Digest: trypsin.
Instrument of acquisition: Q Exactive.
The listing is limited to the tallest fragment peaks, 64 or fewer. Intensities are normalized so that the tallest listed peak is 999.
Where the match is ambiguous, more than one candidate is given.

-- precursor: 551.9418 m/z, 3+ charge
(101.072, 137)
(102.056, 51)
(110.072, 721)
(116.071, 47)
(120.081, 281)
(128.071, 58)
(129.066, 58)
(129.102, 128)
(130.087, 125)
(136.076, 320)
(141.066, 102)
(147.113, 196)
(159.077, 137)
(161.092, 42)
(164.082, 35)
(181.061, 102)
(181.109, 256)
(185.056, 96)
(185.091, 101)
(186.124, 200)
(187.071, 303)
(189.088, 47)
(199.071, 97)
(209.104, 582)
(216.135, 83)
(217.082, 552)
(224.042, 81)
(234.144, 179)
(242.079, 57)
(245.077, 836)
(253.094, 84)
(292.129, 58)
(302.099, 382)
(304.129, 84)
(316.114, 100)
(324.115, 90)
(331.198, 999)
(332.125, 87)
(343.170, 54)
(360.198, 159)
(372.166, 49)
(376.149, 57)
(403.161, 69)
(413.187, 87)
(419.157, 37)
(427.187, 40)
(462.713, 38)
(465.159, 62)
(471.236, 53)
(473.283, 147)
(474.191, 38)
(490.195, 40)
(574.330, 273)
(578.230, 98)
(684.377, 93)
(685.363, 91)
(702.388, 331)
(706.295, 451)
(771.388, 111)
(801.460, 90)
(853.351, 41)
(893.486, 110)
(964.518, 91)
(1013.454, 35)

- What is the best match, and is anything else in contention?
  TSHDHQFVQTIANR [99%]

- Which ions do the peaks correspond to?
  imm H	110.072
b6	706.295
y6	702.388
imm F	120.081
y5	574.330
y3	360.198
y4	473.283
imm Q	101.072
b5	578.230
y6-H2O	684.377
y6-NH3	685.363
y7	801.460
y3-NH3	343.170
b2	189.088
a2	161.092
b7	853.351
b7++	427.187